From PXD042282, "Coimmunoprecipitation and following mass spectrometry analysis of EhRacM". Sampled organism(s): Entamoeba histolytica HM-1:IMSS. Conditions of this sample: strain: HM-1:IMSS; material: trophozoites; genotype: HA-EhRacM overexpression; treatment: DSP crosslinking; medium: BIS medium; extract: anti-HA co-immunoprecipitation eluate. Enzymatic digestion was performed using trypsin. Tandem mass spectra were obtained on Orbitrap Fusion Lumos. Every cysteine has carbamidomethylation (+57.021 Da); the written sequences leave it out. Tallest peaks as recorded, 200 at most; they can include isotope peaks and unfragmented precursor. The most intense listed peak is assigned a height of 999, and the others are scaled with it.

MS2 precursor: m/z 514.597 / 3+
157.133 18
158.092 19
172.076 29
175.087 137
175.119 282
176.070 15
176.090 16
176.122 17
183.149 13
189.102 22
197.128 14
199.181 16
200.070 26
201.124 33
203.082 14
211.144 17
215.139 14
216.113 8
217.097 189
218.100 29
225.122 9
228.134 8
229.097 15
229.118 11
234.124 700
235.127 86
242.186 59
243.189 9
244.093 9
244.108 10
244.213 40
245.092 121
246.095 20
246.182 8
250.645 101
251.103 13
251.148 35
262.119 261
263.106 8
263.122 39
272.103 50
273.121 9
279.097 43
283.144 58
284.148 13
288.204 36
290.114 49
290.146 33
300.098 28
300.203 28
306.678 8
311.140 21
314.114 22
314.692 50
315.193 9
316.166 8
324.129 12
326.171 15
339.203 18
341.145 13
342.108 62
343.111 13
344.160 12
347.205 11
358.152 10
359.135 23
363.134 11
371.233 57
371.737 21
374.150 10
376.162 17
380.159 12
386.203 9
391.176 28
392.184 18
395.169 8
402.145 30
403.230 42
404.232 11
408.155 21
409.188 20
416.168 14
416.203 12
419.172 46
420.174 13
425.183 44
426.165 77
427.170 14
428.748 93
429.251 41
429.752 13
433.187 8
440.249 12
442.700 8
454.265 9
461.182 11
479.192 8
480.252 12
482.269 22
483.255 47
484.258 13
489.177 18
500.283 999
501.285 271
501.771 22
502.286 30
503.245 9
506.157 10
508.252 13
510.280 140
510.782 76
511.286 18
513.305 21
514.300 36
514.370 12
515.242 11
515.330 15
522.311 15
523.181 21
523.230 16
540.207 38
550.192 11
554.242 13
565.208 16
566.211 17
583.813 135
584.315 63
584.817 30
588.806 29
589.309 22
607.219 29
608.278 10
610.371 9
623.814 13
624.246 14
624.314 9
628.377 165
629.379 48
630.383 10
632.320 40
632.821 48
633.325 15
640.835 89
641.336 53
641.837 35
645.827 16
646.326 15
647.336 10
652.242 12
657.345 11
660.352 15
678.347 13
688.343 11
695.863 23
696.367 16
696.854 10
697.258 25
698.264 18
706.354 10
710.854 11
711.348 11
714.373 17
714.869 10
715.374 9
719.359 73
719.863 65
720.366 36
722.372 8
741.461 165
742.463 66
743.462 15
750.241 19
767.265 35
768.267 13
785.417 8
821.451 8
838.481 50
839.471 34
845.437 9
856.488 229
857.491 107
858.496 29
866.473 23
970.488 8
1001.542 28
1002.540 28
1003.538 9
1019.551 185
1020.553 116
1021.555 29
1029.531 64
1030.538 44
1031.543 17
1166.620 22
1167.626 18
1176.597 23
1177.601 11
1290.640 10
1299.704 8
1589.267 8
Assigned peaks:
y1 +R	175.12
y2 +D	290.15
y3 +L	403.23
y4 +P	500.28
y4++	250.65
y5 +K	628.38
y5++	314.69
y6 +L	741.46
y6++	371.23
y7 +D	856.49
y7++	428.75
y8 +Y	1019.55
y8++	510.28
y9 +F	1166.62
y9++	583.81
y10++ +N	640.84
y11++ +F	714.37
b2 +NF	262.12
b3 +N	376.16
b4 +F	523.23
y1-NH3	158.09
y2-NH3	273.12
y3-NH3	386.20
y4-H2O	482.27
y4-NH3	483.26
y5-H2O	610.37
y7-H2O	838.48
y8-H2O	1001.54
y8-NH3++	501.77
y10-NH3++	632.32
b2-H2O	244.11
b2-NH3	245.09
b3-H2O	358.15
b3-NH3	359.14
a2	234.12
int. PL-CO	183.15
int. DL-CO	201.12
int. PL	211.14
int. DL	229.12
int. LK	242.19
int. YD-CO	251.10
int. YD	279.10
int. FY-CO	283.14
int. FY	311.14
int. PLD	326.17
int. YDL	392.18
int. FNF	409.19
int. NFY	425.18
int. FYD	426.17
int. DLKP	454.27
int. NFYD	540.21
y1 isotope	176.12
a2 isotope	235.13
int. LK isotope	243.19
b2-NH3 isotope	246.10
y4++ isotope	251.15
b2 isotope	263.12
int. FY-CO isotope	284.15
y5++ isotope	315.19
y6++ isotope	371.74
y3 isotope	404.23
int. FYD isotope	427.17
y7++ isotope	429.25
y7++ 2nd isotope	429.75
y4-NH3 isotope	484.26
y4 isotope	501.29
y4 2nd isotope	502.29
y8++ isotope	510.78
y8++ 2nd isotope	511.29
y9++ isotope	584.32
y9++ 2nd isotope	584.82
y5 isotope	629.38
y5 2nd isotope	630.38
y10-NH3++ isotope	632.82
y10-NH3++ 2nd isotope	633.33
y10++ isotope	641.34
y10++ 2nd isotope	641.84
y11++ isotope	714.87
y11++ 2nd isotope	715.37
y6 isotope	742.46
y6 2nd isotope	743.46
y7 isotope	857.49
y7 2nd isotope	858.50
y8-H2O isotope	1002.54
y8-H2O 2nd isotope	1003.54
y8 isotope	1020.55
y8 2nd isotope	1021.56
y9 isotope	1167.63
Proposed peptides:
  NFNFYDLKPLDR | confident
Formula: C72H104N18O20 | Intensity explained: 72% | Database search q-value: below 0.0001 | Source protein: PIWI, putative (EHI_125650, C4LVV2) | Residues the ladder does not order: none